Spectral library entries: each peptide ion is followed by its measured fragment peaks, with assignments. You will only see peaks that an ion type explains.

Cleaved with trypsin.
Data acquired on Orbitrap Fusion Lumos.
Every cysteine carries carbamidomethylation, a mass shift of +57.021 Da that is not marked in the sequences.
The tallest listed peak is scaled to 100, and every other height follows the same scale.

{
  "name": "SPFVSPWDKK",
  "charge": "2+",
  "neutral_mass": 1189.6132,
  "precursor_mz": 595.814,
  "Mz": [120.081,129.102,130.085,147.113,157.097,159.091,185.092,187.107,217.133,219.148,244.129,245.128,247.143,257.197,275.207,284.138,314.148,332.160,334.178,344.197,371.171,390.236,399.166,403.233,413.218,431.228,486.199,500.252,518.259,527.262,576.309,655.358,673.366,742.392,760.397,841.461,859.466,916.410,1006.533,1103.586,1190.615],
  "rel_int": [45.95,14.76,5.56,9.13,41.02,1.88,38.89,5.58,13.55,14.58,4.18,16.54,5.45,3.98,30.57,2.97,9.18,54.05,2.94,6.37,4.35,9.52,16.04,12.54,3.49,15.50,16.75,3.31,5.64,14.60,5.36,1.85,51.12,9.62,100.00,2.56,69.53,2.60,73.88,36.47,48.02],
  "label": ["immonium F","y1-H2O","y1-NH3","y1","a2","immonium W","b2","int. VS","int. PF-CO","int. FV-CO","int. DK","int. PF","int. FV","y2-H2O","y2","int. PW","b3-H2O","b3","int. FVS","int. PFV","int. SPW","y3","int. PWD","a4","b4-H2O","b4","int. SPWD","b5-H2O","b5","int. PWDK","y4","y5-H2O","y5","y6-H2O","y6","y7-H2O","y7","b8","y8","y9","precursor"]
}
Estimated confidence: 0.99